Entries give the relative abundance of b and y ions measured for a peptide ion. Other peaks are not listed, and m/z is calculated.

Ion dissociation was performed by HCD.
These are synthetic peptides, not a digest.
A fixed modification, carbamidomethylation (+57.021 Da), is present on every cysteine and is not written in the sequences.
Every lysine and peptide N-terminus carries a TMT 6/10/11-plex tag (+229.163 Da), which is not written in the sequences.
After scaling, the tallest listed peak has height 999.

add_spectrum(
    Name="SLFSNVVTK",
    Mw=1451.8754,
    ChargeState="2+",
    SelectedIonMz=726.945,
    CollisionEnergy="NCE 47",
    peaks=[(317.202, 999, "b(1)"), (376.276, 320, "y(1)"), (430.286, 559, "b(2)"), (477.323, 350, "y(2)"), (576.392, 180, "y(3)"), (577.355, 320, "b(3)"), (664.387, 270, "b(4)"), (675.460, 40, "y(4)"), (778.430, 440, "b(5)"), (789.503, 20, "y(5)"), (876.535, 40, "y(6)"), (877.498, 130, "b(6)"), (976.567, 30, "b(7)")]
)

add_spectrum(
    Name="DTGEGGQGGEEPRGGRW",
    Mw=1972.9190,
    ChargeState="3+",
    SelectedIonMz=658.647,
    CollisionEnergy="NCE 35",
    peaks=[(205.097, 30, "y(1)"), (364.701, 999, "y(6)^2"), (429.222, 180, "y(7)^2"), (446.245, 70, "b(2)"), (475.241, 90, "y(4)"), (503.266, 80, "b(3)"), (522.255, 30, "y(9)^2"), (550.765, 30, "y(10)^2"), (614.794, 20, "y(11)^2"), (632.309, 250, "b(4)"), (643.305, 30, "y(12)^2"), (671.816, 250, "y(13)^2"), (689.330, 100, "b(5)"), (728.395, 40, "y(6)"), (736.337, 10, "y(14)^2"), (746.352, 130, "b(6)"), (750.350, 30, "b(13)^2"), (764.848, 50, "y(15)^2"), (807.371, 30, "b(15)^2"), (815.372, 210, "y(16)^2"), (857.438, 10, "y(7)"), (874.410, 70, "b(7)"), (931.432, 30, "b(8)"), (988.453, 30, "b(9)"), (1117.496, 60, "b(10)"), (1246.538, 110, "b(11)")]
)

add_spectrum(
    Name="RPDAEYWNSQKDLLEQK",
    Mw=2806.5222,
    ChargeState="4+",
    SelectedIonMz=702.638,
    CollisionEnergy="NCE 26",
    peaks=[(299.679, 999, "b(3)^2"), (376.276, 200, "y(1)"), (399.719, 300, "b(5)^2"), (481.251, 200, "b(6)^2"), (504.334, 300, "y(2)"), (574.290, 200, "b(7)^2"), (611.993, 200, "b(11)^3"), (631.312, 200, "b(8)^2"), (633.377, 400, "y(3)"), (650.335, 799, "b(12)^3"), (666.419, 200, "y(7)^2"), (688.030, 599, "b(13)^3"), (725.725, 500, "b(14)^3"), (730.448, 100, "y(8)^2"), (746.461, 200, "y(4)"), (768.739, 200, "b(15)^3"), (773.964, 200, "y(9)^2"), (830.985, 300, "y(10)^2"), (859.545, 100, "y(5)"), (1105.597, 100, "y(14)^2")]
)

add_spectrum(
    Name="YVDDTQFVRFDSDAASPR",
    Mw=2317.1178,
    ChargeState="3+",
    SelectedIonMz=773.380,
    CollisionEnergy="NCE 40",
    peaks=[(175.119, 340, "y(1)"), (272.172, 310, "y(2)"), (359.204, 90, "y(3)"), (393.234, 380, "b(1)"), (430.241, 60, "y(4)"), (492.302, 200, "b(2)"), (501.278, 999, "y(5)"), (607.329, 380, "b(3)"), (610.805, 20, "y(11)^2"), (616.305, 60, "y(6)"), (677.354, 30, "b(9)^2"), (684.339, 20, "y(12)^2"), (703.337, 380, "y(7)"), (722.356, 589, "b(4)"), (748.368, 30, "y(13)^2"), (798.892, 220, "y(14)^2"), (808.401, 80, "b(11)^2"), (818.364, 110, "y(8)"), (823.404, 160, "b(5)"), (856.405, 80, "y(15)^2"), (909.431, 310, "b(13)^2"), (944.949, 30, "b(14)^2"), (951.462, 200, "b(6)"), (963.453, 30, "y(17)^2"), (965.432, 170, "y(9)"), (980.468, 30, "b(15)^2"), (1098.531, 50, "b(7)"), (1197.599, 20, "b(8)")]
)

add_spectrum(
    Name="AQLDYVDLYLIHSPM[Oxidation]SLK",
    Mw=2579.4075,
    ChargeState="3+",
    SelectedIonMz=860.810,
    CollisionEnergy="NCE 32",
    peaks=[(301.207, 83, "b(1)"), (376.276, 250, "y(1)"), (489.360, 83, "y(2)"), (522.789, 416, "y(7)^2"), (576.392, 83, "y(3)"), (579.331, 166, "y(8)^2"), (657.377, 416, "b(4)"), (773.947, 166, "y(11)^2"), (820.480, 999, "y(5)"), (837.459, 500, "b(12)^2"), (880.995, 583, "y(13)^2"), (907.512, 500, "y(6)"), (919.509, 166, "b(6)"), (1034.536, 666, "b(7)"), (1044.571, 333, "y(7)"), (1147.620, 416, "b(8)"), (1310.683, 250, "b(9)"), (1423.767, 250, "b(10)"), (1536.851, 166, "b(11)")]
)

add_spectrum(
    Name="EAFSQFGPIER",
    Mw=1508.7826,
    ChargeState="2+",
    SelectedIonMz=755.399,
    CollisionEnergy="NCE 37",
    peaks=[(175.119, 949, "y(1)"), (304.162, 100, "y(2)"), (359.213, 869, "b(1)"), (430.250, 569, "b(2)"), (514.298, 190, "y(4)"), (571.320, 360, "y(5)"), (577.318, 559, "b(3)"), (664.350, 410, "b(4)"), (718.388, 260, "y(6)"), (792.409, 999, "b(5)"), (846.447, 140, "y(7)"), (933.479, 360, "y(8)"), (939.477, 400, "b(6)"), (996.499, 859, "b(7)"), (1080.547, 300, "y(9)"), (1093.552, 40, "b(8)"), (1151.584, 679, "y(10)"), (1206.636, 80, "b(9)"), (1335.678, 260, "b(10)")]
)

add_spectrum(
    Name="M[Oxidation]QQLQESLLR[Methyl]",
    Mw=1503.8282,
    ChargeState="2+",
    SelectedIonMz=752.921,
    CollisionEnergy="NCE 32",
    peaks=[(189.135, 999, "y(1)"), (302.219, 70, "y(2)"), (377.206, 210, "b(1)"), (415.303, 60, "y(3)"), (502.335, 420, "y(4)"), (505.264, 120, "b(2)"), (631.377, 100, "y(5)"), (633.323, 140, "b(3)"), (746.407, 190, "b(4)"), (759.436, 180, "y(6)"), (872.520, 180, "y(7)"), (874.465, 80, "b(5)"), (1000.579, 120, "y(8)"), (1003.508, 90, "b(6)"), (1090.540, 90, "b(7)"), (1128.637, 260, "y(9)"), (1203.624, 100, "b(8)"), (1316.708, 80, "b(9)")]
)

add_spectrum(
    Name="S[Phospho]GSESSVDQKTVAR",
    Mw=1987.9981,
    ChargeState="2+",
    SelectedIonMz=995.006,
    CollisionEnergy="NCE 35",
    peaks=[(175.119, 330, "y(1)"), (246.156, 70, "y(2)"), (345.224, 90, "y(3)"), (397.169, 160, "b(1)"), (446.272, 120, "y(4)"), (660.378, 140, "y(10)^2"), (796.926, 270, "y(13)^2"), (931.589, 999, "y(6)"), (1046.616, 90, "y(7)"), (1058.424, 120, "b(8)"), (1145.684, 60, "y(8)"), (1232.716, 60, "y(9)"), (1319.748, 170, "y(10)"), (1448.791, 50, "y(11)"), (1592.844, 110, "y(13)")]
)

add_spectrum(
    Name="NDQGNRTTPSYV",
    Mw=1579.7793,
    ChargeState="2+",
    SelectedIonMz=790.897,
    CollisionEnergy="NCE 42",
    peaks=[(281.150, 300, "y(2)"), (344.213, 310, "b(1)"), (368.182, 40, "y(3)"), (457.736, 160, "b(6)^2"), (459.240, 999, "b(2)"), (465.234, 250, "y(4)"), (508.260, 50, "b(7)^2"), (558.783, 70, "b(8)^2"), (566.282, 40, "y(5)"), (587.299, 260, "b(3)"), (644.320, 160, "b(4)"), (650.826, 130, "b(10)^2"), (732.357, 50, "b(11)^2"), (758.363, 270, "b(5)"), (937.474, 50, "y(8)"), (994.495, 80, "y(9)"), (1122.554, 360, "y(10)"), (1237.581, 80, "y(11)"), (1300.644, 30, "b(10)")]
)

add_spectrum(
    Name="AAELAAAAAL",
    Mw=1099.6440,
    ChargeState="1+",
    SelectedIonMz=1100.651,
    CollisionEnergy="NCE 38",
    peaks=[(301.207, 260, "b(1)"), (372.244, 270, "b(2)"), (501.287, 999, "b(3)"), (614.371, 649, "b(4)"), (685.408, 699, "b(5)"), (756.445, 470, "b(6)"), (827.482, 250, "b(7)"), (898.520, 90, "b(8)"), (969.557, 20, "b(9)")]
)

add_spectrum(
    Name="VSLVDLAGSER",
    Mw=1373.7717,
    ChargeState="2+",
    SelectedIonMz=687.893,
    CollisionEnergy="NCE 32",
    peaks=[(175.119, 360, "y(1)"), (304.162, 20, "y(2)"), (329.239, 400, "b(1)"), (391.194, 20, "y(3)"), (416.271, 150, "b(2)"), (448.215, 40, "y(4)"), (519.252, 60, "y(5)"), (529.355, 150, "b(3)"), (628.423, 140, "b(4)"), (632.336, 999, "y(6)"), (743.450, 929, "b(5)"), (747.363, 110, "y(7)"), (846.432, 110, "y(8)"), (856.534, 140, "b(6)"), (927.571, 140, "b(7)"), (959.516, 80, "y(9)"), (984.593, 80, "b(8)"), (1046.548, 410, "y(10)"), (1071.625, 40, "b(9)"), (1200.667, 110, "b(10)")]
)

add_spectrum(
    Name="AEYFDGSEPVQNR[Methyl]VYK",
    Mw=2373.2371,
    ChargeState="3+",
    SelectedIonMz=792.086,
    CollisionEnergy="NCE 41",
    peaks=[(301.207, 539, "b(1)"), (376.276, 480, "y(1)"), (404.766, 40, "y(4)^2"), (430.250, 999, "b(2)"), (461.787, 70, "y(5)^2"), (539.339, 709, "y(2)"), (593.313, 569, "b(3)"), (623.877, 539, "y(8)^2"), (638.407, 509, "y(3)"), (688.398, 40, "y(9)^2"), (731.914, 30, "y(10)^2"), (740.382, 280, "b(4)"), (760.425, 519, "y(11)^2"), (817.939, 60, "y(12)^2"), (855.409, 689, "b(5)"), (912.430, 250, "b(6)"), (973.004, 90, "y(14)^2"), (999.462, 290, "b(7)"), (1037.526, 40, "y(15)^2"), (1128.505, 410, "b(8)"), (1225.557, 60, "b(9)"), (1246.747, 190, "y(8)"), (1324.626, 50, "b(10)"), (1375.790, 40, "y(9)"), (1519.843, 80, "y(11)"), (1634.870, 60, "y(12)"), (1781.938, 50, "y(13)")]
)

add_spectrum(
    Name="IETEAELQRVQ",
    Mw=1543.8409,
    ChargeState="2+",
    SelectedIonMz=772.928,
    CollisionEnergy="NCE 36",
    peaks=[(147.076, 100, "y(1)"), (246.145, 30, "y(2)"), (343.254, 140, "b(1)"), (402.246, 10, "y(3)"), (472.297, 90, "b(2)"), (530.305, 40, "y(4)"), (573.345, 40, "b(3)"), (643.389, 50, "y(5)"), (650.359, 160, "b(9)^2"), (699.893, 60, "b(10)^2"), (702.387, 80, "b(4)"), (772.431, 240, "y(6)"), (773.424, 999, "b(5)"), (843.468, 70, "y(7)"), (902.467, 170, "b(6)"), (972.511, 30, "y(8)"), (1015.551, 60, "b(7)"), (1073.559, 60, "y(9)"), (1143.609, 20, "b(8)"), (1202.601, 100, "y(10)")]
)